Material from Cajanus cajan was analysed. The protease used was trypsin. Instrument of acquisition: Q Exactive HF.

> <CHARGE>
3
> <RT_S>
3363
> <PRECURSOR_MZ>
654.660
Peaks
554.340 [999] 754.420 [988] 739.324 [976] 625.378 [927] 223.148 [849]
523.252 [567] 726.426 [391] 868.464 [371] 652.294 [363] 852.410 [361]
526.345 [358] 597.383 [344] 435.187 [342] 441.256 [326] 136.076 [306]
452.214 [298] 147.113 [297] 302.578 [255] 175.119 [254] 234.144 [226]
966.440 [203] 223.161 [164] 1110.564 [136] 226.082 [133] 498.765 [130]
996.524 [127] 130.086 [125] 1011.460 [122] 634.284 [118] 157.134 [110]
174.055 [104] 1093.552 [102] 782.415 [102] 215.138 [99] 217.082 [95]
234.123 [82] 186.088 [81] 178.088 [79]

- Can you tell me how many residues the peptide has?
  Residue count: 18.

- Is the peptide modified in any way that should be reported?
  Yes, it has dioxidation on W16.

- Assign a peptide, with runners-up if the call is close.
  RVGAGLAENQNLSEAW(diox)SK
Reliability: probable, 90%

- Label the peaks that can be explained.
  554.340 b6
754.420 b8
739.324 y6
625.378 b7
523.252 y4
726.426 a8
868.464 b9
652.294 y5
852.410 y7
526.345 a6
597.383 a7
435.187 y3-NH3
441.256 b5
452.214 y3
147.113 y1
234.144 y2
1110.564 b11
498.765 b10++
996.524 b10
130.086 y1-NH3
634.284 y5-H2O
217.082 internal SE
186.088 internal GAG

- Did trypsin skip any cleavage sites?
  Missed cleavage count: 1; located after R1.

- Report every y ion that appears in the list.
  y1, y2, y3, y4, y5, y6 and y7.

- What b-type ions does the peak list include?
  b5, b6, b7, b8, b9, b10 and b11.